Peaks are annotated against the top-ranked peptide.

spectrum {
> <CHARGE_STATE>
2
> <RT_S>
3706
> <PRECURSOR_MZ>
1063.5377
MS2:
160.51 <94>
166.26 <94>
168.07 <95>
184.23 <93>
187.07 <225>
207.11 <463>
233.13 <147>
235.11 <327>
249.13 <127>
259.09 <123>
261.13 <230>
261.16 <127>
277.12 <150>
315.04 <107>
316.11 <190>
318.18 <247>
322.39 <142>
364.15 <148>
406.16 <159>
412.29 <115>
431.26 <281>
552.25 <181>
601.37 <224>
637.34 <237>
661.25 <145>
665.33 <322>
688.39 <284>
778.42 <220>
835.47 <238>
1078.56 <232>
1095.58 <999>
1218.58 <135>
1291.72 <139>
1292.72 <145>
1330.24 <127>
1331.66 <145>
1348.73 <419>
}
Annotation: 318.18: y3 +NGK | 431.26: y4 +I | 601.37: y6 +GI | 688.39: y7 +S | 835.47: y8 +F | 1095.58: y10 +PY | 1291.72: y12 +PV | 1348.73: y13 +G | 235.11: b2 +SF | 364.15: b3 +E | 1078.56: y10-NH3 | 661.25: b6-H2O | 207.11: a2 | 187.07: internal EG | 233.13: internal PY-CO | 249.13: internal FE-CO | 259.09: internal EE | 261.13: internal PY | 277.12: internal FE | 406.16: internal FEE | 552.25: internal PYFSG | 665.33: internal PYFSGI | 1292.72: y12 isotope
Plausible peptides:
1) SFEEGEVGPVPYFSGIINGK: fairly confident, 90%
Calculated monoisotopic mass: 2125.0368 Da | Cleavages seen: 10 of 19 | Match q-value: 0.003 | Residues whose order the peaks leave open: S1-F2, E4-V7, P9-V10, P11-Y12, G15-I16, N18-K20

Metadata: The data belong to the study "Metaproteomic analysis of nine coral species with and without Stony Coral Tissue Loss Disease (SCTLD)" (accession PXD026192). The sample: organism: Pseudodiploria strigosa; material: coral nubbin (tissue with skeleton). Protease used: trypsin. Spectrometer: Orbitrap Fusion Lumos.